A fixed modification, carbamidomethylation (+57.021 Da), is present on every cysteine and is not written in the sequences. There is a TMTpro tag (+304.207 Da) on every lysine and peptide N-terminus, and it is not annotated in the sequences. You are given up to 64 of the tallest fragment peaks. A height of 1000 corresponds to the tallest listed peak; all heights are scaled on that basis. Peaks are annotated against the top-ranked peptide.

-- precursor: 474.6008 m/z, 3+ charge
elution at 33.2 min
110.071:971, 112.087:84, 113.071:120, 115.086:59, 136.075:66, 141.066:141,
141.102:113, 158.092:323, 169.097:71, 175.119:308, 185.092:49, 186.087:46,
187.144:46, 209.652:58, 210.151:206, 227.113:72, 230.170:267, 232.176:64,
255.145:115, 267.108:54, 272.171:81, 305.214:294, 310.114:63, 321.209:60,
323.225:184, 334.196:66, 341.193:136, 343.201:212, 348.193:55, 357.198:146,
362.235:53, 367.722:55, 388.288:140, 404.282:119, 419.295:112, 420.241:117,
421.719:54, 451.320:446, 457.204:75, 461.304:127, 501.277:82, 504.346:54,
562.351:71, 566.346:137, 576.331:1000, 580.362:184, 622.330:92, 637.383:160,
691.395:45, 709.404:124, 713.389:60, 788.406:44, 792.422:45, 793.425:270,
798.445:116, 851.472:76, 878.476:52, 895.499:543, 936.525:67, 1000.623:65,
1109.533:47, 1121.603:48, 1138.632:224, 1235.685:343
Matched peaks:
y1 +K: 451.320
y2 +E: 580.362
y3 +E: 709.404
b1 +V: 404.282
b2 +G: 461.304
b3 +D: 576.331
b4 +H: 713.389
b4²⁺: 357.198
b5²⁺ +E: 421.719
y2-H2O: 562.351
y3-H2O: 691.395
b4-H2O²⁺: 348.193
int GDH: 310.114
imm(H): 110.071
cleaved tag: 305.214
Sequences that fit:
1. VGDHEEK | 0.99
Molecular formula: C49[13C]14H102N12[15N]4O20
Matched intensity: 38%
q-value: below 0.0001
Neutral mass: 1420.781 Da

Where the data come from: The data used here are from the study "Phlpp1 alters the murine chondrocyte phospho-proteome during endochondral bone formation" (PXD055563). The sample is from Mus musculus. Recorded for this sample: material: chondrocytes; extract: total protein (unenriched); fraction: 06. The peptides result from digestion with trypsin. What were the spectra measured on? Orbitrap Fusion Lumos.